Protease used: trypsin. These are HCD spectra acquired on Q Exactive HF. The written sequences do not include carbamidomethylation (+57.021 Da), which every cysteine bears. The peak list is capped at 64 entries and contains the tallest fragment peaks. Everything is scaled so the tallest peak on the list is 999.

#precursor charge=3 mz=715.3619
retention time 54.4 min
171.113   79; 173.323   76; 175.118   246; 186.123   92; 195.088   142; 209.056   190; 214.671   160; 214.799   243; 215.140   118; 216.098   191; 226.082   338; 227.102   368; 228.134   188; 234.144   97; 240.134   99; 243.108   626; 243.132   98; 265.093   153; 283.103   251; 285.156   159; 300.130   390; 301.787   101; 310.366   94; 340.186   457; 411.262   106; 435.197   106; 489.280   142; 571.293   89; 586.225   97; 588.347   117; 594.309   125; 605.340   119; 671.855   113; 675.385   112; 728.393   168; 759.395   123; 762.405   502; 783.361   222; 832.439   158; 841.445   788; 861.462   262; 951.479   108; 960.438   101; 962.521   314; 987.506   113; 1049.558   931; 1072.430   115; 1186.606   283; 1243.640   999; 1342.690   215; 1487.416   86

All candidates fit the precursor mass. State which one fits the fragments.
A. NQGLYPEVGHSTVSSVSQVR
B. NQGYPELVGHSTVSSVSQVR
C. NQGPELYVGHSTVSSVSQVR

Answer: B

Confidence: confident
Annotated peaks: {"175.12": "y1", "195.09": "internal GH", "215.14": "internal EL-CO", "216.10": "internal SQ", "226.08": "b2-NH3", "227.10": "internal PE", "228.13": "internal QV", "243.11": "b2", "243.13": "internal EL", "283.10": "b3-NH3", "300.13": "b3", "340.19": "internal PEL", "489.28": "y4", "588.35": "y5", "671.86": "y13^2", "675.39": "y6", "728.39": "y14^2", "762.41": "y7", "832.44": "y16-H2O^2", "841.45": "y16^2", "951.48": "y18^2", "962.52": "y9", "1049.56": "y10", "1186.61": "y11", "1243.64": "y12", "1342.69": "y13"}